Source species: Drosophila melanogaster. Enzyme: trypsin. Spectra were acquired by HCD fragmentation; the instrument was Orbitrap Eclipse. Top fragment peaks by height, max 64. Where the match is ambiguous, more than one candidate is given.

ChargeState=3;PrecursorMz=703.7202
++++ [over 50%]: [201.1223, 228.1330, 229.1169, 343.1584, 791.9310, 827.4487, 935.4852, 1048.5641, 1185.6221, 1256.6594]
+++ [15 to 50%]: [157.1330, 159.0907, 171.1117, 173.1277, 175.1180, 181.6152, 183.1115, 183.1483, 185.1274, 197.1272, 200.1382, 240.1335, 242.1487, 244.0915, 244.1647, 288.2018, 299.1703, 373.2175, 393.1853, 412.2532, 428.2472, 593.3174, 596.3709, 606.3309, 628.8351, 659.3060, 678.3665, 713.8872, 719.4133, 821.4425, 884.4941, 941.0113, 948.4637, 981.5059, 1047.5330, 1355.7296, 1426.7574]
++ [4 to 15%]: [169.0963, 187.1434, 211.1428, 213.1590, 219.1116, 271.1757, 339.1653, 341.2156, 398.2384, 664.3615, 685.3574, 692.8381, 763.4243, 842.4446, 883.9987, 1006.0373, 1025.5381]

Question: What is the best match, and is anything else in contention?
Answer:
* VQ[Deamidated]NIAGVAVAHINGFISELR: fairly confident, 95%

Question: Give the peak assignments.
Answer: 175.12 (y1), 288.20 (y2), 821.44 (y7), 935.49 (y8), 1048.56 (y9), 1185.62 (y10), 593.32 (y10(2+)), 1256.66 (y11), 628.84 (y11(2+)), 1355.73 (y12), 678.37 (y12(2+)), 1426.76 (y13), 713.89 (y13(2+)), 763.42 (y14(2+)), 791.93 (y15(2+)), 827.45 (y16(2+)), 884.00 (y17(2+)), 941.01 (y18(2+)), 229.12 (b2), 343.16 (b3), 271.18 (y2-NH3), 664.36 (b14-H2O(2+)), 201.12 (a2), 157.13 (internal IA-CO), 171.11 (internal VA), 185.13 (internal IA), 200.14 (internal NI-CO), 228.13 (internal NI), 242.15 (internal IAG), 244.09 (internal Q[Deamidated]N), 299.17 (internal NIA), 341.22 (internal IAGV), 884.49 (y17(2+) iso1)

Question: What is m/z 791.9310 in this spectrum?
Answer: Ion y15(2+) is the peak at m/z 791.9310: the last 15 residues (GVAVAHINGFISELR), charge 2+.

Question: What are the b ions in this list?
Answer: b2 and b3.